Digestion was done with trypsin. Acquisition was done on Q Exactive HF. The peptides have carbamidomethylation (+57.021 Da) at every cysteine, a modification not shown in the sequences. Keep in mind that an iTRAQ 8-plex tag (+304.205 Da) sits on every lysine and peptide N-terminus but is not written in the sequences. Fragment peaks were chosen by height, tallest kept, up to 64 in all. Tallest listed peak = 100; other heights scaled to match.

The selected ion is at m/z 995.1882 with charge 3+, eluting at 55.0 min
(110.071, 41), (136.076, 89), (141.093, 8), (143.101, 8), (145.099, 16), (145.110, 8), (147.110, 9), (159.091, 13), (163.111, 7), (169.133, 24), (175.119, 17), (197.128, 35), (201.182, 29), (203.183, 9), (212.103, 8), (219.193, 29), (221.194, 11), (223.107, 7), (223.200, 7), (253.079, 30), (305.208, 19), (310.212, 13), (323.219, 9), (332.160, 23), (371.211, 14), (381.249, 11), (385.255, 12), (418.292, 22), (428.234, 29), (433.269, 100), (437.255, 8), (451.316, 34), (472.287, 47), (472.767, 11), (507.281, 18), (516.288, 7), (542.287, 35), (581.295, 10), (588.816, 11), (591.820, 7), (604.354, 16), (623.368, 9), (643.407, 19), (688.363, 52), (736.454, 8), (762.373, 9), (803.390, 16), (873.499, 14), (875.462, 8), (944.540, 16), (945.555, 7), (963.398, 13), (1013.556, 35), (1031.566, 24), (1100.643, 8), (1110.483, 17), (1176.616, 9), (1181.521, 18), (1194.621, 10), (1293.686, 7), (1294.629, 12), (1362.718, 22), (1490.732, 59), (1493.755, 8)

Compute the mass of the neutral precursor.
Evaluating 3 × (m/z − 1.00728) gives 2982.543 Da.

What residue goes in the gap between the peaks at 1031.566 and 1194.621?
Measured gap 163.055 versus residue mass 163.063: a match to tyrosine (Y).

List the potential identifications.
QPITEASYVSIPVIAFCN(+0.98)TDSPLR
Probability correct: 0.99

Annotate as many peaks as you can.
136.076 [immonium Y]; 169.133 [int PV-CO]; 175.119 [y(1)]; 197.128 [int PV]; 310.212 [int IPV]; 381.249 [int PVIA]; 385.255 [y(3)]; 433.269 [b(1)]; 472.287 [y(4)]; 643.407 [b(3)]; 688.363 [y(6)]; 803.390 [y(7)]; 873.499 [b(5)]; 944.540 [b(6)]; 1013.556 [b(7)-H2O]; 1031.566 [b(7)]; 1110.483 [y(9)]; 1176.616 [b(8)-H2O]; 1181.521 [y(10)]; 1194.621 [b(8)]; 1293.686 [b(9)]; 1362.718 [b(10)-H2O]; 1490.732 [y(13)]